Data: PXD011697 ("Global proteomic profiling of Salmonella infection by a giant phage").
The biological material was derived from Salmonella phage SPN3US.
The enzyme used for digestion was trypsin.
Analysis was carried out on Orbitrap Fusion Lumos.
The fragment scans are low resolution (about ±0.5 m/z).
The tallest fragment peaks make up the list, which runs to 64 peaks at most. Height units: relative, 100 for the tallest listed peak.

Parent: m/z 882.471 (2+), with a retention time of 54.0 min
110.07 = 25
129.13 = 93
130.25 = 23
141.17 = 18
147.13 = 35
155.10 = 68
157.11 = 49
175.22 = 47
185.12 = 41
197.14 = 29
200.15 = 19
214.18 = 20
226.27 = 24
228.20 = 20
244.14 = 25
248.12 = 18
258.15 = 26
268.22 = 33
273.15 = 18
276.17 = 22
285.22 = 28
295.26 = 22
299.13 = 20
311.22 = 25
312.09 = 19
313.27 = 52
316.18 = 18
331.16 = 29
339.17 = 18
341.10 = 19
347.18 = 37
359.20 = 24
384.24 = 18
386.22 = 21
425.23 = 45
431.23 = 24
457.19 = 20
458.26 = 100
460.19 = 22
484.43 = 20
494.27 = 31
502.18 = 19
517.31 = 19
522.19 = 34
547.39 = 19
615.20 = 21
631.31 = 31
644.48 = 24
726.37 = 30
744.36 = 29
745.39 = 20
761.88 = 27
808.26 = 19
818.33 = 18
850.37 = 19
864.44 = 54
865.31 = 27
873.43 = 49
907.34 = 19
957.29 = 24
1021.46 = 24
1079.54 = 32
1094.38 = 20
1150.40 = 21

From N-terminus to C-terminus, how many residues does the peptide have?
It has 16 residues.

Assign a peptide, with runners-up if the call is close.
1. KIAPGLYNVM[+15.9949]NSIAEK	confident

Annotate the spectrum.
129.13 -> y1-H2O, 313.27 -> b3, 873.43 -> prec-H2O++, 347.18 -> y3, 147.13 -> y1, 726.37 -> y13++ or b7-NH3, 285.22 -> a3, 761.88 -> y14++, 258.15 -> y2-H2O, 1021.46 -> y9, 295.26 -> b3-H2O, 276.17 -> y2, 460.19 -> y4, 214.18 -> a2, 907.34 -> y8, 547.39 -> y5, 808.26 -> y7

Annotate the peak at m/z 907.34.
The peak at m/z 907.34 is assigned to y8, which represents the last 8 residues (VMNSIAEK), charge 1+.